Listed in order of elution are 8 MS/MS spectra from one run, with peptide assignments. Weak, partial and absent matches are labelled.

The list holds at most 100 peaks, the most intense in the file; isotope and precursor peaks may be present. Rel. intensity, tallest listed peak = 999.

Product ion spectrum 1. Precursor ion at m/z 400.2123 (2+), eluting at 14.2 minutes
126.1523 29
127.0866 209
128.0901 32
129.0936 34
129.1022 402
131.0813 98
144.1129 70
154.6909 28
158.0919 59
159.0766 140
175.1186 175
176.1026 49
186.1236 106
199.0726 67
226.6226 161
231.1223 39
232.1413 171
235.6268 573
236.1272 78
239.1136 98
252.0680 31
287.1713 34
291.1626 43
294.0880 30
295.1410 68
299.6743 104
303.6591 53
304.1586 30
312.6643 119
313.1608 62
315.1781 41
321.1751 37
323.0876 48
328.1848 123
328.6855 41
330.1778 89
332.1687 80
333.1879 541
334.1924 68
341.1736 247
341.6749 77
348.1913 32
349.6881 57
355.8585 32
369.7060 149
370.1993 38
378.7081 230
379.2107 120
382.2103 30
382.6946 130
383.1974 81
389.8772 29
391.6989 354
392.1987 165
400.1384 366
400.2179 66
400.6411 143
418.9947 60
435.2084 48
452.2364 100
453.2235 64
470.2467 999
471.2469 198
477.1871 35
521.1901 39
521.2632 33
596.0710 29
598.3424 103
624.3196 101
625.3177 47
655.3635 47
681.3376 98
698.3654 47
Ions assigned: y1 (175.12) | y2 (232.14) | y3 (333.19) | y4 (470.25) | y4^2 (235.63) | y5^2 (321.18) | y6 (698.37) | y6^2 (349.69) | b2 (159.08) | b3 (330.18) | y1-17 (158.09) | y3-18 (315.18) | y4-18 (452.24) | y4-17 (453.22) | y4-18^2 (226.62) | y5-17 (624.32) | y5-17^2 (312.66) | y6-17 (681.34) | y6-17^2 (341.17) | a2 (131.08) | parent-17^2 (391.70) | HT internal (239.11) | y4^2+i (236.13) | y3+i (334.19) | y6-17^2+i (341.67) | parent-17^2+i (392.20) | y4+i (471.25) | y5-17+i (625.32)
Peptide candidates:
  TGK(carb)HTGR [70%]
  (carb)-TGKHTGR [20%]
The doubt is over which residue is modified.

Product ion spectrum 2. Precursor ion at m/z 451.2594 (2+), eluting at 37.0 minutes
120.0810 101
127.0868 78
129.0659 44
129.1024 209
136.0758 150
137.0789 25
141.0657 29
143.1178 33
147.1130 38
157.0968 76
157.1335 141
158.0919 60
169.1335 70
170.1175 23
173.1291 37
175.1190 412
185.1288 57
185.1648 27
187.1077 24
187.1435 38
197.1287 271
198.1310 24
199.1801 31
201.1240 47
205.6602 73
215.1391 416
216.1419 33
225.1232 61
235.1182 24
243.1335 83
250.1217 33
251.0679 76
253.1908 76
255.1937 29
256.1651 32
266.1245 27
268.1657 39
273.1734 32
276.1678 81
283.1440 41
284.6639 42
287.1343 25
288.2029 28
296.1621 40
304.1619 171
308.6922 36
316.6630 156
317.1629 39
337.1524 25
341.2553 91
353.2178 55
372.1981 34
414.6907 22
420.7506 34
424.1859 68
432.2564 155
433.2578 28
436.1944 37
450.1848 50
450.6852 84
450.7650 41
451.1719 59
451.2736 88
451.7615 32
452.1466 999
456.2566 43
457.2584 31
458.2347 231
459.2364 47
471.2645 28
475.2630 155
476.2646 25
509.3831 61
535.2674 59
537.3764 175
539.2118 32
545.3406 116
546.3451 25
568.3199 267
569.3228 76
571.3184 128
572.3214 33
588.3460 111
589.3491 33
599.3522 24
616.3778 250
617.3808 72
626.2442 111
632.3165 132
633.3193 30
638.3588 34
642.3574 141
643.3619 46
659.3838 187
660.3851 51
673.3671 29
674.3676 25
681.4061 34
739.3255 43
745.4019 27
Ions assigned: y1 (175.12) | y2 (288.20) | y4 (588.35) | y5 (659.38) | b2 (243.13) | y1-17 (158.09) | y4-17 (571.32) | y5-17 (642.36) | b2-18 (225.12) | b3-18 (296.16) | a2 (215.14) | a2+i (216.14) | y4-17+i (572.32) | y4+i (589.35) | y5-17+i (643.36) | y5+i (660.39)
Peptide candidates:
  LEAEK(carb)LR [45%]
  IEAEK(carb)IR [45%]
I/L variants: identical fragment masses.

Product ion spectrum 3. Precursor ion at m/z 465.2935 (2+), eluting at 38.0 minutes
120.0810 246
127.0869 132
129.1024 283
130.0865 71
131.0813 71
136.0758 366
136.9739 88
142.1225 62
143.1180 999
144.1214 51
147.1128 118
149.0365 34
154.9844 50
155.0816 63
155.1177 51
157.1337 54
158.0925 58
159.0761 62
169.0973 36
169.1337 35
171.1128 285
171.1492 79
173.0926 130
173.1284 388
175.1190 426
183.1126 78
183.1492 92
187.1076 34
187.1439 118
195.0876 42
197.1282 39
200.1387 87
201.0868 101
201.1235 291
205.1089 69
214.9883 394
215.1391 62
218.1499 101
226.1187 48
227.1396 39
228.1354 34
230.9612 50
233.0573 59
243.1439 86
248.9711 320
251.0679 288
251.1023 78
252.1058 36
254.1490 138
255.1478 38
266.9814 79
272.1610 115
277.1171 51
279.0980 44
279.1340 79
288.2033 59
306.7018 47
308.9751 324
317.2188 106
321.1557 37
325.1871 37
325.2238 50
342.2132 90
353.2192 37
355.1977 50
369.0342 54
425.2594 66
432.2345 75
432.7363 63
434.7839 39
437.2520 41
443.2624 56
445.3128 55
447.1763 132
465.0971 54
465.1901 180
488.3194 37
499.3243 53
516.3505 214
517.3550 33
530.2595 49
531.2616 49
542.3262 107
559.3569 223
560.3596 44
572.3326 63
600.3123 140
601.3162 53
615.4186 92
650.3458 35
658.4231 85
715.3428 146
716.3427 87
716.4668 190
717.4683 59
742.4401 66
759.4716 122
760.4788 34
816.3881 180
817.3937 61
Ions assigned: y1 (147.11) | y2 (218.15) | y3 (317.22) | y4 (488.32) | y5 (559.36) | y6 (658.42) | y7 (759.47) | b2 (171.11) | b3 (272.16) | y1-18 (129.10) | y1-17 (130.09) | y2-18 (200.14) | y2-17 (201.12) | y5-17 (542.33) | y7-17 (742.44) | b3-18 (254.15) | b4-18 (353.22) | a2 (143.12) | VAK(carb) internal (342.21) | TVAK(carb) internal (443.26) | a2+i (144.12) | y5+i (560.36) | y7+i (760.48)
Peptide candidates:
  GITVAK(carb)VAK [90%]
Formula: C41H76N12O12; Stretches of unproven order: G1-I2

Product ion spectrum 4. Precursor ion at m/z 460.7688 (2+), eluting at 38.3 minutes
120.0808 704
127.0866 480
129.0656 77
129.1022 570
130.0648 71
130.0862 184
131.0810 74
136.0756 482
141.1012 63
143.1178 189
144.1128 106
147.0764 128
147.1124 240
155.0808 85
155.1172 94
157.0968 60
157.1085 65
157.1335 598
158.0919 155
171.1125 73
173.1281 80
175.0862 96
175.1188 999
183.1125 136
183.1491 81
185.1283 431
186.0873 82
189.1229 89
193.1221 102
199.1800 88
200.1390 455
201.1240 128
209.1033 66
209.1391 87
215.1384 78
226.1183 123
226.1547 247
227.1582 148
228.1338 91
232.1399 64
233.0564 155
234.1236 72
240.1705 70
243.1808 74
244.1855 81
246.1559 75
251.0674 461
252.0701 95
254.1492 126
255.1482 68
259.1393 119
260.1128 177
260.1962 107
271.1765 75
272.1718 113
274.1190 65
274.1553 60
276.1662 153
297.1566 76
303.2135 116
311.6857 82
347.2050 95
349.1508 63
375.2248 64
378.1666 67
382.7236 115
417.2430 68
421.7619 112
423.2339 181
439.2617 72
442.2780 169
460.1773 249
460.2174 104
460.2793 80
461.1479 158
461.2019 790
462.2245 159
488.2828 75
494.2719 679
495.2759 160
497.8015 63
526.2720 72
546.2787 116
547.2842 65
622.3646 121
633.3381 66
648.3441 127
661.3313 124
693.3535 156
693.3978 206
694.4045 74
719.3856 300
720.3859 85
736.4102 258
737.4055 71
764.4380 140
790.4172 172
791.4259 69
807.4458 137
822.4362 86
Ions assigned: -
Peptide candidates: no peptide assigned

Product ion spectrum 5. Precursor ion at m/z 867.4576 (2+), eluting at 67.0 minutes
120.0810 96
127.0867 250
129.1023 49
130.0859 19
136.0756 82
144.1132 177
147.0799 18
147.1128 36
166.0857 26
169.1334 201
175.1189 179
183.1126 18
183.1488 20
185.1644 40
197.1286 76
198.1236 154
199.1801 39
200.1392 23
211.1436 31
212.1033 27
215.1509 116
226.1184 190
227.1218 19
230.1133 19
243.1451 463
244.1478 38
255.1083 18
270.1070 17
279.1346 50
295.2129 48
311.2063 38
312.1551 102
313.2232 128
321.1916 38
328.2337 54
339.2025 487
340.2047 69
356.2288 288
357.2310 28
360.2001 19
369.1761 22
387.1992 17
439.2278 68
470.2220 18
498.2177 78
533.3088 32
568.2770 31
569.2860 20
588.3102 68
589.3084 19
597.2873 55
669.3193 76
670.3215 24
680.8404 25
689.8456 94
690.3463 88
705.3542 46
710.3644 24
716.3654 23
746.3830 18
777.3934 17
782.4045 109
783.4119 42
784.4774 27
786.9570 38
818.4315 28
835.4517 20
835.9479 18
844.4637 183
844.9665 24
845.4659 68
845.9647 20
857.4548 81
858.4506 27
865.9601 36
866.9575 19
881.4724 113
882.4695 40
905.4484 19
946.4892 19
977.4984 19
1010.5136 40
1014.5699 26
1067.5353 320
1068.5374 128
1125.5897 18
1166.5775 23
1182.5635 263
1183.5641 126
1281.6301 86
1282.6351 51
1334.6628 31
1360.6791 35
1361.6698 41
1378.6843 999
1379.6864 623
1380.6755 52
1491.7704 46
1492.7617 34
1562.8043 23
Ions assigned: y1 (175.12) | y3 (439.23) | y4 (568.28) | y5 (669.32) | y6 (782.40) | y7 (881.47) | y8 (1010.51) | y9 (1067.54) | y10 (1182.56) | y11 (1281.63) | y12 (1378.68) | y12^2 (689.85) | y13 (1491.77) | y13^2 (746.38) | y14 (1562.80) | b2 (243.15) | b3 (356.23) | y12-18 (1360.68) | y12-17 (1361.67) | y12-18^2 (680.84) | b2-17 (226.12) | b3-17 (339.20) | a1 (144.11) | a2 (215.15) | a3 (328.23) | PV-28 internal (169.13) | IP-28 internal (183.15) | PV internal (197.13) | IP internal (211.14) | PVD internal (312.16) | PVDG internal (369.18) | PVDGE internal (498.22) | PVDGEV internal (597.29) | immonium Y (136.08) | b2-17+i (227.12) | b2+i (244.15) | b3-17+i (340.20) | b3+i (357.23) | y5+i (670.32) | y12^2+i (690.35) | y6+i (783.41) | y7+i (882.47) | y9+i (1068.54) | y10+i (1183.56) | y11+i (1282.64) | y12+i (1379.69) | y13+i (1492.76)
Peptide candidates:
  K(carb)AIPVDGEVLTEYTR [90%]
Formula: C76H124N20O26; Stretches of unproven order: Y13-T14

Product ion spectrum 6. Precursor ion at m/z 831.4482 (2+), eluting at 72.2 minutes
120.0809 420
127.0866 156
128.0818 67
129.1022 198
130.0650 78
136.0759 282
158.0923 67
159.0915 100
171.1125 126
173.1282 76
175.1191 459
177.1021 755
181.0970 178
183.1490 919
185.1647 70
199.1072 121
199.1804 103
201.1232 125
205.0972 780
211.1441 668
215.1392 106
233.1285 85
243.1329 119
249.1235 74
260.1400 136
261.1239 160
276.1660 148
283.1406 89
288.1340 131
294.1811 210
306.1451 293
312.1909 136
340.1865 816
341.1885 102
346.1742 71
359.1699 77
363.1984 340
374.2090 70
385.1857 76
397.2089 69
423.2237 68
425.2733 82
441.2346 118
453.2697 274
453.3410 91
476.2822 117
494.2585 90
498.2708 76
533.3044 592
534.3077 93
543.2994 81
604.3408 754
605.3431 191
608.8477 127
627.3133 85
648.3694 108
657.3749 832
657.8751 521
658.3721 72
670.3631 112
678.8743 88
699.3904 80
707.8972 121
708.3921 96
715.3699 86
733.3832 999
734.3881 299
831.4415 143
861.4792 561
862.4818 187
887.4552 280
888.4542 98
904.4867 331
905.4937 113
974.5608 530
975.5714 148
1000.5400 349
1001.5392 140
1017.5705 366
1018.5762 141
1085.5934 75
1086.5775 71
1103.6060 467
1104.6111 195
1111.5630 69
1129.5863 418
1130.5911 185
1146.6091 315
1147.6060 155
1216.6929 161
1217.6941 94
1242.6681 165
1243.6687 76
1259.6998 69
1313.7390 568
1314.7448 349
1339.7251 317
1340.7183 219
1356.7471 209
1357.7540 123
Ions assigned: -
Peptide candidates: no reliable match

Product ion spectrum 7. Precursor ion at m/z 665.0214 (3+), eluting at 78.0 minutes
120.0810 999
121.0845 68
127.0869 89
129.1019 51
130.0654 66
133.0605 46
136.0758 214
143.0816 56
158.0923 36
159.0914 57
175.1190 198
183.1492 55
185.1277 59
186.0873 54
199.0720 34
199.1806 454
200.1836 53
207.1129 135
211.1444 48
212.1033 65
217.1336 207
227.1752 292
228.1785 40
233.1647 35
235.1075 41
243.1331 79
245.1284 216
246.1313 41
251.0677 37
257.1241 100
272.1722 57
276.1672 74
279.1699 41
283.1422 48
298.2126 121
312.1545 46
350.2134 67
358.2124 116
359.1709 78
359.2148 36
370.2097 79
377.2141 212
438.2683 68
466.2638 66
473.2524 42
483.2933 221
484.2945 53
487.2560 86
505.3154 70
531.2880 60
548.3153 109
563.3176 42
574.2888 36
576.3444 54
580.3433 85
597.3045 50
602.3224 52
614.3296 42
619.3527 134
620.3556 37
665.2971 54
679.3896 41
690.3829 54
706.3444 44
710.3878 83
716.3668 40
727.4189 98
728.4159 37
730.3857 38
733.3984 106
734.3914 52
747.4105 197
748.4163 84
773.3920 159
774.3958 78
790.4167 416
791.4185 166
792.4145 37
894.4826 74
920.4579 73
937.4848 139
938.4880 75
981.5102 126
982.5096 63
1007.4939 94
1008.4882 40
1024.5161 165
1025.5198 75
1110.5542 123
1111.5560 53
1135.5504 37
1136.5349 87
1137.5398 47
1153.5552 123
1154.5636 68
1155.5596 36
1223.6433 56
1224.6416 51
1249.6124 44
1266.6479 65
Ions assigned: -
Peptide candidates: none found

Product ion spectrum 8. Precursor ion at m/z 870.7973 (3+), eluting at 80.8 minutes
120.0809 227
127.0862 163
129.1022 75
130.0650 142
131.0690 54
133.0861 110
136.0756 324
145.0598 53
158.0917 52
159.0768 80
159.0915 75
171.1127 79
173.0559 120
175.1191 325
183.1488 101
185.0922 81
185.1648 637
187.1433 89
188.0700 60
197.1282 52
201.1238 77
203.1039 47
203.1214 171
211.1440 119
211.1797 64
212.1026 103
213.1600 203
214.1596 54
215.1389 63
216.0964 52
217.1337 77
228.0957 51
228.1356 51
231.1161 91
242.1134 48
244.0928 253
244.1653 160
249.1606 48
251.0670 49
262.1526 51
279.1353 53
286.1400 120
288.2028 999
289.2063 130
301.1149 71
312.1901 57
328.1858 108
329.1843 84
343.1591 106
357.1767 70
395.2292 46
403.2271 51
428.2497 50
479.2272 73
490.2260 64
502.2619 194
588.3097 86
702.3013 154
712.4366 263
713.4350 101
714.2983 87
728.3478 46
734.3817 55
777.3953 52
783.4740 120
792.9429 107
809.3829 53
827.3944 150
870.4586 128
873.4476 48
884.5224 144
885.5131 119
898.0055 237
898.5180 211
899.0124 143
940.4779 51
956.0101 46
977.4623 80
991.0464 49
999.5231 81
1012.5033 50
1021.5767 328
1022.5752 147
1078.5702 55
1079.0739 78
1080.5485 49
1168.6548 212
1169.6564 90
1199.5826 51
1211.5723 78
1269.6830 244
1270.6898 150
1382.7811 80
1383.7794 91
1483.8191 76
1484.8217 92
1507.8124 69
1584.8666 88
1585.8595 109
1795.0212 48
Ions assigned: y1 (175.12) | y2 (288.20) | y3 (403.23) | y6 (712.44) | y7 (783.47) | y8 (884.52) | y9 (1021.58) | y10 (1168.65) | y11 (1269.68) | y12 (1382.78) | y13 (1483.82) | y14 (1584.87) | y14^2 (792.94) | y16 (1795.02) | y16^2 (898.01) | b2 (213.16) | b3 (328.19) | y1-17 (158.09) | b13-17 (1211.57) | a2 (185.16) | N(deam)G-28 internal (145.06) | GT internal (159.08) | N(deam)G internal (173.06) | PI-28 internal (183.15) | TT-18 internal (185.09) | IT-28 internal (187.14) | IT-18 internal (197.13) | TT internal (203.10) | PI internal (211.14) | IT internal (215.14) | N(deam)GA internal (244.09) | LN(deam)G internal (286.14) | N(deam)GAG internal (301.11) | PIT internal (312.19) | LN(deam)GA internal (357.18) | immonium F (120.08) | y2+i (289.21) | y6+i (713.44) | y9+i (1022.58) | y10+i (1169.66) | y11+i (1270.69) | y12+i (1383.78) | y13+i (1484.82) | y14+i (1585.86)
Peptide candidates:
  VLN(deam)GAGTSDPITTLTFHTAPIVDIR [90%]
Formula: C116H188N30O38; Stretches of unproven order: V1-L2, G4-D9, P10-I11, P20-V22

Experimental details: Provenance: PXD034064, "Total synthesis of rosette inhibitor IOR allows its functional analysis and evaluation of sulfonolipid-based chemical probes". Enzyme: trypsin.